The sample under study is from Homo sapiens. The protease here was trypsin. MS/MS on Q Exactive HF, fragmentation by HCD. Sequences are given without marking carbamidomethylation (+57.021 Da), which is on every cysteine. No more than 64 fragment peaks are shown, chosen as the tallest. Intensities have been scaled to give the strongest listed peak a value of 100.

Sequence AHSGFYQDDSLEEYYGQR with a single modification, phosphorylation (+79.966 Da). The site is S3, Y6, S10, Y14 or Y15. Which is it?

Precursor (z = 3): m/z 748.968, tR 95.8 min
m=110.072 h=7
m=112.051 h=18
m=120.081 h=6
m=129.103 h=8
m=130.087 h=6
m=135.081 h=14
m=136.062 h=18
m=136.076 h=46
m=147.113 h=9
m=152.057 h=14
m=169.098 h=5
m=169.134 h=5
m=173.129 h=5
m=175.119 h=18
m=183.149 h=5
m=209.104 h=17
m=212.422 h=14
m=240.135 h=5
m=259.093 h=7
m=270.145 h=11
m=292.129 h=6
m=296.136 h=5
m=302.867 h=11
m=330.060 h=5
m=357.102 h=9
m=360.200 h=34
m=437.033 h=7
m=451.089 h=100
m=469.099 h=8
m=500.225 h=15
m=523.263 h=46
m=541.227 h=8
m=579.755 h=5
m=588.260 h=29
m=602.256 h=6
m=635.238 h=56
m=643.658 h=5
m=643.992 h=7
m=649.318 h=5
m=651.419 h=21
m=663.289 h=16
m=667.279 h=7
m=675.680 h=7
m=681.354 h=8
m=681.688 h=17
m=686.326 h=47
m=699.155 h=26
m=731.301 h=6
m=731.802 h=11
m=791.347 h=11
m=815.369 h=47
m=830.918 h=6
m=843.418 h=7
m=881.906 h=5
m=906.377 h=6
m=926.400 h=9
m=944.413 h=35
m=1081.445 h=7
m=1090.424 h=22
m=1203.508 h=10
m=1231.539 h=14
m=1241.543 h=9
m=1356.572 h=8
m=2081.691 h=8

A modification at S10 accounts for b6 at 663.289, b7 at 791.347 and b8 at 906.377, whereas one at Y6 does not. Evidence: y5 at 686.326, y6 at 815.369 and y7 at 944.413. Fits S10. Does not fit Y14. For y4 at 523.263, y5 at 686.326 and y6 at 815.369, S10 gives a match and placement on Y15 gives none. The peptide is AHSGFYQDDS(ph)LEEYYGQR; the site is S10.

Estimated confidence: 0.99
Ion assignments: 175.119 is y1 +R, 360.200 is y3 +GQ, 523.263 is y4 +Y, 686.326 is y5 +Y, 815.369 is y6 +E, 944.413 is y7 +E, 209.104 is b2 +AH, 296.136 is b3 +S, 500.225 is b5 +GF, 663.289 is b6 +Y, 791.347 is b7 +Q, 906.377 is b8 +D, 926.400 is y7-H2O, 1241.543 is y10-H3PO4, 1356.572 is y11-H3PO4, 1090.424 is b10-H3PO4, 1203.508 is b11-H3PO4, 602.256 is b11-H3PO4^2, 731.301 is b13-H3PO4^2, 259.093 is internal-EE, 292.129 is internal-YQ, 110.072 is H immonium, 120.081 is F immonium, 136.076 is Y immonium